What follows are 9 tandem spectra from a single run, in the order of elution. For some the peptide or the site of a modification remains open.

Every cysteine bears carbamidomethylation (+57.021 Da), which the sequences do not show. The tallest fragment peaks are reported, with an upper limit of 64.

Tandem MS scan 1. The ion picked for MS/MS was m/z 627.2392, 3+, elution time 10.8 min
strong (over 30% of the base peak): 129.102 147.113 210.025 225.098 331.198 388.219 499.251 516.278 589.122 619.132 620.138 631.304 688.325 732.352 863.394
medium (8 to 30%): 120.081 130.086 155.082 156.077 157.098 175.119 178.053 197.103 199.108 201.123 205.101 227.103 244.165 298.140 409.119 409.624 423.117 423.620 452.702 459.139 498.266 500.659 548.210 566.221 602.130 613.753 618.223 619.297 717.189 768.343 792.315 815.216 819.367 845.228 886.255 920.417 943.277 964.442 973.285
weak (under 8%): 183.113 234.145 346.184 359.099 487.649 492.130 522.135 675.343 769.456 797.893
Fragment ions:
- y1, 147.113
- y2, 234.145
- y3, 331.198
- y4, 388.219
- y5, 516.278
- y6, 631.304
- y7, 732.352
- y8, 863.394
- y9, 964.442
- b2, 225.098
- b5, 619.132
- b7, 845.228
- b7++, 423.117
- y1-H2O, 129.102
- y1-NH3, 130.086
- y3-H2O++, 157.098
- y5-H2O, 498.266
- y5-NH3, 499.251
- a2, 197.103
- int(GP), 155.082
- int(PE-CO), 199.108
- int(PE), 227.103
- int(PEA), 298.140
Sequences that fit:
1. HSPEDPEATMTDQGPSK, carrying an iron(III) ion in place of three protons (+52.911 Da) at an undetermined site [0.90]
From protein: NACHT, LRR and PYD domains-containing protein 5 (NLRP5, P59047); Protein positions: 149-165; Observed mass: 1878.696 Da

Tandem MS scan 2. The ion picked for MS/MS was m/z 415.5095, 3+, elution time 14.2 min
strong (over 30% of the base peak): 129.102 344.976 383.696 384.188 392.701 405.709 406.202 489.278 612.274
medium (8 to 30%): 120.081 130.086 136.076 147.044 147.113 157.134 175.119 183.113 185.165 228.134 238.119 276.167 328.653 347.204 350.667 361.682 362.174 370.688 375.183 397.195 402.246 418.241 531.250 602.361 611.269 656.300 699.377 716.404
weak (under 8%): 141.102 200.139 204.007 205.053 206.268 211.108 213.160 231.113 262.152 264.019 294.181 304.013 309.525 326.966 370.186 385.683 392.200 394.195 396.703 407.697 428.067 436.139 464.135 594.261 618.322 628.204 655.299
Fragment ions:
- y1, 175.119
- y2, 276.167
- y3, 347.204
- y4, 418.241
- y5, 489.278
- y6, 618.322
- b4, 464.135
- a2, 157.134
- a4, 436.139
- imm(Y), 136.076
Sequences that fit:
1. LAPEYEAAATR, carrying an iron(III) ion in place of three protons (+52.911 Da) at an undetermined site [0.40]
Observed mass: 1243.507 Da

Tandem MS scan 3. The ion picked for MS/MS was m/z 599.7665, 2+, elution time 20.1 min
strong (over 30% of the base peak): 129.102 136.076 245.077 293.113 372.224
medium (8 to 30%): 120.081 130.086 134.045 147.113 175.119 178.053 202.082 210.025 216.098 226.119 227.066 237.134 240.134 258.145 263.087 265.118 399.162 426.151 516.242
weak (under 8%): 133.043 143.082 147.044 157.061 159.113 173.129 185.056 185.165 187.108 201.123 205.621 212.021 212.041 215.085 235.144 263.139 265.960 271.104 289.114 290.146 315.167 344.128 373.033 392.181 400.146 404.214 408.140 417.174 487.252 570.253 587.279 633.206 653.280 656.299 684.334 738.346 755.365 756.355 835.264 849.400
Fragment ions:
- y1, 134.045
- y2, 263.087
- y3, 426.151
- b2, 202.082
- b3, 289.114
- b4, 417.174
- b5, 516.242
- b6, 587.279
- y2-H2O, 245.077
- y3-H2O, 408.140
- b2-NH3, 185.056
- b3-H2O, 271.104
- b4-H2O, 399.162
- b4-NH3, 400.146
- b6-NH3, 570.253
- b7-H2O, 656.299
- b8-H2O, 755.365
- b8-NH3, 756.355
- int(VAS-H2O), 240.134
- int(VAS), 258.145
- int(SQV), 315.167
- int(VYE), 392.181
- imm(Y), 136.076
Sequences that fit:
1. SNSQVASVYED [0.99]
Modifications: none; Elemental formula: C49H75N13O22; From protein: Inactive protein-arginine deiminase type-6 (PADI6, Q6TGC4); Protein positions: 339-349; Observed mass: 1197.518 Da; Stretches of unproven order: S1-N2, S7-V8

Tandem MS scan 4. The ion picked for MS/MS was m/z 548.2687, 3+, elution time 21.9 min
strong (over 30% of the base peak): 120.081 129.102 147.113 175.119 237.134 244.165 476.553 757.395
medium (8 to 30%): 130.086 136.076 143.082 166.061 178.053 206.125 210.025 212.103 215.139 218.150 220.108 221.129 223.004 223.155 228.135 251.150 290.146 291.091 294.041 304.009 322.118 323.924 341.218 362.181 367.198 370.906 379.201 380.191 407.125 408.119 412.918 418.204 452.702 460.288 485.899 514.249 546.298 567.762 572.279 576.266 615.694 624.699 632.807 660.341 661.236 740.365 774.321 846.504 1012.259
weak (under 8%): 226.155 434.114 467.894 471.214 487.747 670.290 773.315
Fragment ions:
- y1, 175.119
- y2, 290.146
- y3, 418.204
- y4, 546.298
- y5, 660.341
- y6, 757.395
- y6++, 379.201
- b6, 773.315
- y6-NH3, 740.365
- int(INL), 341.218
- b6 13C, 774.321
Sequences that fit:
1. ELHINLIPNKQDR with an iron(III) ion in place of three protons (+52.911 Da) (unlocalised) [0.90]
From protein: Heat shock protein HSP 90-alpha (HSP90AA1, P07900); Protein positions: 75-87; Observed mass: 1641.784 Da

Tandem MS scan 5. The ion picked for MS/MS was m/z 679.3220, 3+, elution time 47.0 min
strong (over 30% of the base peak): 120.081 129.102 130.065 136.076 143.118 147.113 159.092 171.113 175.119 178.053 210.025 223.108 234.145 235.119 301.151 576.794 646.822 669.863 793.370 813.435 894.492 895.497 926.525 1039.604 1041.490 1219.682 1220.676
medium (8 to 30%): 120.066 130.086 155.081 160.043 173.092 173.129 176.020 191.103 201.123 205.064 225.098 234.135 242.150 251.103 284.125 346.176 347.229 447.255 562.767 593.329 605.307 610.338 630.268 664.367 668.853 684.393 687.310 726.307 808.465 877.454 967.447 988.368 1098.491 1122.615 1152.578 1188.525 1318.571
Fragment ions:
- y1, 147.113
- y6, 726.307
- y8, 967.447
- y9, 1098.491
- y11, 1318.571
- y14++, 793.370
- b2, 251.103
- y1-H2O, 129.102
- y1-NH3, 130.086
- b3-H2O, 346.176
- a2, 223.108
- imm(Y), 136.076
Sequences that fit:
1. YSLSPGIGYMIQD[Dehydrated]TEDHK [0.10]
2. YSLSPGIGYMIQDTED[Dehydrated]HK [0.10]
3. YSLSPGIGYMIQDT[Dehydrated]EDHK [0.10]
4. YSLSPGIGYMIQDTE[Dehydrated]DHK [0.05]
Observed mass: 2034.944 Da

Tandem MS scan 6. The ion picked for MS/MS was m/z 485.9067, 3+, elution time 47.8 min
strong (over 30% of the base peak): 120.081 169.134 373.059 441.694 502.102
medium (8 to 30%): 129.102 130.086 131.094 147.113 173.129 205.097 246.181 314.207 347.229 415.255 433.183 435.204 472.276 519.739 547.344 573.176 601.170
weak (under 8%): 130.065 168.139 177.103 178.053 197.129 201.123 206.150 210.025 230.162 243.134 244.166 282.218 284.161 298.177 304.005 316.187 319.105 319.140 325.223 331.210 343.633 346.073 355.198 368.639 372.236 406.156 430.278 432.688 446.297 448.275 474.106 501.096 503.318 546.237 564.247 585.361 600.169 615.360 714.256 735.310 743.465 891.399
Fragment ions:
- y1, 147.113
- y2, 246.181
- y3, 347.229
- y4, 446.297
- y5, 547.344
- y7, 743.465
- y7++, 372.236
- b2, 205.097
- b3, 319.140
- b4, 501.096
- y1-H2O, 129.102
- y1-NH3, 130.086
- a2, 177.103
- int(PVT), 298.177
- imm(F), 120.081
Sequences that fit:
1. FGNEVIPVTVTVK, carrying an iron(III) ion in place of three protons (+52.911 Da) at an undetermined site [0.90]
From protein: Acetyl-CoA acetyltransferase, mitochondrial (ACAT1, P24752); Protein positions: 231-243; Observed mass: 1454.698 Da

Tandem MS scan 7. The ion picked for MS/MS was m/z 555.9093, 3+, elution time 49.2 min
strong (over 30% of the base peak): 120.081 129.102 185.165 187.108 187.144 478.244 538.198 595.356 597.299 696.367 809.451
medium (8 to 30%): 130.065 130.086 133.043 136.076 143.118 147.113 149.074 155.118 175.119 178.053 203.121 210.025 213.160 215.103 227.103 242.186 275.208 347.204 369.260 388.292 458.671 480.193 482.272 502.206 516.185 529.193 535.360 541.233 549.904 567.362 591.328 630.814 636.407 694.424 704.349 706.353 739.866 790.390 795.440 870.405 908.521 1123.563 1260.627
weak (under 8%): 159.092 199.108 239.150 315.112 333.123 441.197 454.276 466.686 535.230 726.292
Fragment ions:
- y1, 175.119
- y3, 347.204
- y4, 478.244
- y5, 591.328
- y6, 706.353
- y12++, 726.292
- a2, 187.144
- precursor-H2O+++, 549.904
- imm(F), 120.081
Sequences that fit:
1. TLQESSFEDIMATR + a calcium ion in place of two protons (+37.947 Da) (site open) [0.40]
Observed mass: 1664.706 Da

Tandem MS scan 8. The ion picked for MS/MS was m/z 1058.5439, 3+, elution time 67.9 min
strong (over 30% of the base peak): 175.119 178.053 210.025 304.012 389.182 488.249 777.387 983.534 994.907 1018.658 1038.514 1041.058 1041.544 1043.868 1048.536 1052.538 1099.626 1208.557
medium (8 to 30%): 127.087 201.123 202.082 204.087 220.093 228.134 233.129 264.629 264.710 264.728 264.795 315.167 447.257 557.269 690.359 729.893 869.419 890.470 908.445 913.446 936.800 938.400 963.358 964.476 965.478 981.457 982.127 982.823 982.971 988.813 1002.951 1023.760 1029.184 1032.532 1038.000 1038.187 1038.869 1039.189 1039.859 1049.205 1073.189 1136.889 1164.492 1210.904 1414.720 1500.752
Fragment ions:
- y1, 175.119
- y10, 1099.626
- y17++, 983.534
- y18++, 1041.058
- b11, 1208.557
- b15++, 869.419
- b17++, 981.457
- b18++, 1038.000
- y18-NH3++, 1032.532
- precursor-H2O+++, 1052.538
- int(WSLT), 488.249
Sequences that fit:
1. VWSLTGQVAEDRFPESHLPIQTPGAFLR with a sodium ion in place of a proton (+21.982 Da); the site is not settled [0.40]
Observed mass: 3172.610 Da

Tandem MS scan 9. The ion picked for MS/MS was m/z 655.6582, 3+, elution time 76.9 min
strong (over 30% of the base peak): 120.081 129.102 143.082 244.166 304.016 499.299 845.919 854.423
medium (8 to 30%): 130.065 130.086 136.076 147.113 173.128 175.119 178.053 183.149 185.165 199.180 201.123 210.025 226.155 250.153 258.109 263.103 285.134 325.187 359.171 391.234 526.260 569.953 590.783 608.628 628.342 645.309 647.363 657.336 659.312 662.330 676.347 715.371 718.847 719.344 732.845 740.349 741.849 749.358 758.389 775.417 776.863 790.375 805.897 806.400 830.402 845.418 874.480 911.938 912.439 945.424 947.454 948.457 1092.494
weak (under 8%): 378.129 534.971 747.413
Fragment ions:
- y1, 147.113
- y2, 244.166
- y3, 391.234
- y5, 657.336
- y12++, 749.358
- y13++, 805.897
- y14++, 854.423
- y14+++, 569.953
- y15++, 911.938
- y16++, 947.454
- b2, 143.082
- b3, 258.109
- y1-H2O, 129.102
- y1-NH3, 130.086
- y2-H2O, 226.155
- y12-H2O++, 740.349
- y14-H2O++, 845.418
- y14-NH3++, 845.919
- b9-NH3, 912.439
- int(LS-CO), 173.128
- int(LS), 201.123
- int(HF), 285.134
- int(PLN), 325.187
- imm(F), 120.081
- y13++ 13C, 806.400
Sequences that fit:
1. AADPLNLSFLLDEHFPK, carrying a potassium ion in place of a proton (+37.956 Da) at an undetermined site [0.90]
From protein: NACHT, LRR and PYD domains-containing protein 13 (NLRP13, Q86W25); Protein positions: 62-78; Observed mass: 1963.953 Da

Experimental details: Organism: Homo sapiens. Sample conditions: material: oocyte (single cell); time: metaphase II; treatment: in vitro maturation. For digestion, trypsin was used. Recorded with HCD fragmentation (instrument: Q Exactive HF).